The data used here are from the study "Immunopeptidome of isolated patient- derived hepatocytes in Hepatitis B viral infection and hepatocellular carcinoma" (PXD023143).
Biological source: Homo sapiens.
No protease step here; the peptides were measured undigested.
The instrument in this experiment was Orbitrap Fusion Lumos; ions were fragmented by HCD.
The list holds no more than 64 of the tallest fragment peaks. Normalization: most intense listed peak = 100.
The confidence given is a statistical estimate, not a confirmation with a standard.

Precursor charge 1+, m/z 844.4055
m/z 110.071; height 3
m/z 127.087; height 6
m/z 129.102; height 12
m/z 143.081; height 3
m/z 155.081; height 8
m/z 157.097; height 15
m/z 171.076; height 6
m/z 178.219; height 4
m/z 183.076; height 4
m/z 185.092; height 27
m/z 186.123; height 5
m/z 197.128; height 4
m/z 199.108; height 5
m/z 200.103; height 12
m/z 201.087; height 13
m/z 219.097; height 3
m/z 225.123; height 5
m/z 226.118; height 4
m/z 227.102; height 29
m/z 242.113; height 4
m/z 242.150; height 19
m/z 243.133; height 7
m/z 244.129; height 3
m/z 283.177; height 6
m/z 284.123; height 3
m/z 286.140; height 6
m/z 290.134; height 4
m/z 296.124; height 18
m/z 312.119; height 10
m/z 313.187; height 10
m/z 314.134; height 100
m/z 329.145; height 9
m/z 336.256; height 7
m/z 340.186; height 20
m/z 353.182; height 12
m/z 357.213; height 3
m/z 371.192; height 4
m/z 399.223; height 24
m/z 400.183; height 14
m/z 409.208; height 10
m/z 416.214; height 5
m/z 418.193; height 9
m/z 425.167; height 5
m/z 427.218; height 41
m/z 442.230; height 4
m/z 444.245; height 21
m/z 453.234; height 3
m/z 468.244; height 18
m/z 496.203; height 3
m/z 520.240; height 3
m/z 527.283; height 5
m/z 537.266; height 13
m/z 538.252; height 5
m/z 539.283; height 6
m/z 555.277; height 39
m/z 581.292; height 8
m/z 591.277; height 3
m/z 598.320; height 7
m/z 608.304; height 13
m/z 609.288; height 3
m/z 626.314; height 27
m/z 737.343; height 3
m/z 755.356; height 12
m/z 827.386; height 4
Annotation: [(219.097, "y2 +EA"), (290.134, "y3 +A"), (418.193, "y4 +Q"), (185.092, "b2 +SP"), (314.134, "b3 +E"), (427.218, "b4 +L"), (555.277, "b5 +Q"), (626.314, "b6 +A"), (755.356, "b7 +E"), (201.087, "y2-H2O"), (400.183, "y4-H2O"), (409.208, "b4-H2O"), (537.266, "b5-H2O"), (538.252, "b5-NH3"), (608.304, "b6-H2O"), (609.288, "b6-NH3"), (737.343, "b7-H2O"), (157.097, "a2"), (286.140, "a3"), (399.223, "a4"), (527.283, "a5"), (598.320, "a6"), (199.108, "int PE-CO"), (200.103, "int QA"), (225.123, "int EL-H2O"), (227.102, "int PE"), (242.150, "int LQ"), (243.133, "int EL"), (313.187, "int LQA"), (329.145, "int QAE"), (340.186, "int PEL"), (353.182, "int ELQ-H2O"), (371.192, "int ELQ"), (442.230, "int ELQA"), (468.244, "int PELQ"), (539.283, "int PELQA")]
Likeliest peptide: SPELQAEA
Probability: 0.99
Modifications: none
Chemical formula: C35H57N9O15
Theoretical neutral mass: 843.3974 Da
Mass error: +1.0 ppm
Protein: Apolipoprotein A-II (APOA2, P02652)
Position in protein: 54-61
Taxon: Homo sapiens
Precursor neutral mass: 843.398 Da
Order not fixed by the main ion series: S1-P2